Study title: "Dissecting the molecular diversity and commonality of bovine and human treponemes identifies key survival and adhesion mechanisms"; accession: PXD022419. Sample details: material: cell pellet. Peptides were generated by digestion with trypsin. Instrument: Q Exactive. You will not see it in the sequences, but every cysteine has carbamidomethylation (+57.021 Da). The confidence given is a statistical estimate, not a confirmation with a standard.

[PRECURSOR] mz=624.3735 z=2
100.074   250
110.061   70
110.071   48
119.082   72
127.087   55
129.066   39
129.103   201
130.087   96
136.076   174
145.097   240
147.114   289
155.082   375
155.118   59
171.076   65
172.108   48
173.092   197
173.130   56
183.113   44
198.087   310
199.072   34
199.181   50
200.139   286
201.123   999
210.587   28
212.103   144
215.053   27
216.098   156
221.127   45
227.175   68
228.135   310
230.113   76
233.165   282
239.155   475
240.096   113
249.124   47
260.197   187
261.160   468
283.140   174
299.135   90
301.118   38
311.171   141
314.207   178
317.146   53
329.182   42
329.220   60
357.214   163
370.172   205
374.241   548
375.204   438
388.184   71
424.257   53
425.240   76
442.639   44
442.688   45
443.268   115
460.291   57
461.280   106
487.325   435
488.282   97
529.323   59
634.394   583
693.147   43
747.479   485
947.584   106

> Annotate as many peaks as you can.
147.114 [y1 +K], 260.197 [y2 +I], 374.241 [y3 +N], 487.325 [y4 +L], 634.394 [y5 +F], 747.479 [y6 +I], 173.092 [b2 +AT], 388.184 [b4 +QS], 129.103 [y1-H2O], 130.087 [y1-NH3], 357.214 [y3-NH3], 529.323 [y9-H2O(2+)], 155.082 [b2-H2O], 283.140 [b3-H2O], 370.172 [b4-H2O], 145.097 [a2], 299.135 [internal TQS-H2O], 311.171 [internal QSI-H2O], 314.207 [internal SII], 317.146 [internal TQS], 329.182 [internal QSI], 375.204 [internal FLN], 461.280 [internal SIIF]

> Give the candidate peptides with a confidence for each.
1. ATQSIIFLNIK (confidence 99%)

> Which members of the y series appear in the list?
y1, y2, y3, y4, y5 and y6.